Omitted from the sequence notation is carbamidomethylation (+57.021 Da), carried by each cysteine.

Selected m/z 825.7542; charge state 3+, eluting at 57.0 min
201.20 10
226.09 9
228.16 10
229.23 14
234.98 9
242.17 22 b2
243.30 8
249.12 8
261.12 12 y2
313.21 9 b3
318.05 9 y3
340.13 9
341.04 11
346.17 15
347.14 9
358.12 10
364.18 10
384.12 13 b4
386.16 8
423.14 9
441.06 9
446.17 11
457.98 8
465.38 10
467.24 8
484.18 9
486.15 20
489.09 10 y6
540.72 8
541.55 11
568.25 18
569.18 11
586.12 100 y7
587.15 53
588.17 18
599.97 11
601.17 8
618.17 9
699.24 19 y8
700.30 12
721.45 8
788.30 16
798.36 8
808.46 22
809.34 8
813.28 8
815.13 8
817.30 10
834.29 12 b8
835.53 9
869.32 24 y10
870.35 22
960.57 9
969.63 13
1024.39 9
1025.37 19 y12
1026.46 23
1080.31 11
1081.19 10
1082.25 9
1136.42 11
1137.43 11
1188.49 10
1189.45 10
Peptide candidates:
* IQAASEAYMGLVESGVGLIPGGGGNK, probability 90%
Formula: C107H175N29O36S
Precursor error: -2.7 ppm
Bond coverage: 11 of 25
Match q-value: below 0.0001
Species: Bacillus subtilis
Order not fixed by the main ion series: I1-Q2, S5-Y8, M9-S14, G15-V16, G17-L18, N25-K26

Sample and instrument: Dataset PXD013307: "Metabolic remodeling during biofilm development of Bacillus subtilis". Species of origin: Bacillus subtilis subsp. subtilis NCIB 3610 = ATCC 6051 = DSM 10. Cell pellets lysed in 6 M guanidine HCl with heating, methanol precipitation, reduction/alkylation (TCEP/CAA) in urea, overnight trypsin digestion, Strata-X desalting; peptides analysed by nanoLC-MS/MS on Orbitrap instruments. Sample details: strain: NCIB 3610; material: pellicle biofilm cells; time: 28 h. The proteins were cleaved with trypsin. The fragmentation method was HCD. Low-resolution MS/MS; allow 0.5 m/z on fragment masses.